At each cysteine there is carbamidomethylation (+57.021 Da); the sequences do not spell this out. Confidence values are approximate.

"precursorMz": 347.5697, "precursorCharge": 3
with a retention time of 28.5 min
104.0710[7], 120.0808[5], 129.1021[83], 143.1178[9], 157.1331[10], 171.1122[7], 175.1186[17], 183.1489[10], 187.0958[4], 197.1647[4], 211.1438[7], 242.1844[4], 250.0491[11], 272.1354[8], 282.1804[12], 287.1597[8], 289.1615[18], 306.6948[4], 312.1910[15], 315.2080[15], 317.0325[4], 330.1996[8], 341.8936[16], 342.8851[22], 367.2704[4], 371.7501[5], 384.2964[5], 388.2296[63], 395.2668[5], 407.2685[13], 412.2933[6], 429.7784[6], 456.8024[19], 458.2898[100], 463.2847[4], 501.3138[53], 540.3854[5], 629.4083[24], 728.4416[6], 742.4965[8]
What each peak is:
175.1186,y1 +R
289.1615,y2 +N
388.2296,y3 +V
501.3138,y4 +I
629.4083,y5 +K
315.2080,y5(2+)
742.4965,y6 +I
371.7501,y6(2+)
407.2685,y7(2+) +A
456.8024,y8(2+) +V
412.2933,b4
540.3854,b5 +K
272.1354,y2-NH3
306.6948,y5-NH3(2+)
211.1438,b2-NH3
282.1804,b3-NH3
395.2668,b4-NH3
384.2964,a4
341.8936,precursor-NH3(3+)
143.1178,internal VA-CO
171.1122,internal VA
242.1844,internal IK
Sequences that fit: {"KVAIKIVNR": "99%"}
PTMs: none; Monoisotopic mass: 1039.6866 Da; Mass error: +0.6 ppm; Share of listed intensity explained: 51%; Bonds covered: 8 of 8; Neutral mass: 1039.687 Da; Residues the ladder does not order: none

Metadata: Biological source: Homo sapiens. Sample details: strain: HCC1143; material: cells; extract: HLA class I bound peptides (immunoprecipitation); method: Q Exactive. Note that fragmentation was by HCD.